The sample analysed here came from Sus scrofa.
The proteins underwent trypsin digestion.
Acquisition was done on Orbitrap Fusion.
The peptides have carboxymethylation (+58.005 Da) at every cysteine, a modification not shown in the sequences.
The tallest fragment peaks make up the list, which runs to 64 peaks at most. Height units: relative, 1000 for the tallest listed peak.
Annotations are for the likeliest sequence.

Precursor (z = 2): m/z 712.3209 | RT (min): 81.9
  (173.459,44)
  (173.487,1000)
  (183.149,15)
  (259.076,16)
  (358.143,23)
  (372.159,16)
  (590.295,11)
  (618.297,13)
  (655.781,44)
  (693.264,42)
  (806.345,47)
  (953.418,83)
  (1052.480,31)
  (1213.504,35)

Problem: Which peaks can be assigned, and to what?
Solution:
mz,ion
693.26,y5
806.35,y6 +I
953.42,y7 +F
1052.48,y8 +V
1213.50,y9 +C
655.78,y10++ +P
372.16,b3 +LPC
618.30,b5 +VF
183.15,a2
358.14,int. PCV

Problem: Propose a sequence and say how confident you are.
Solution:
#1 LPCVFICENNR: 99%

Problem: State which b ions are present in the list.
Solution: b3 and b5.

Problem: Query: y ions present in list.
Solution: y5, y6, y7, y8, y9 and y10.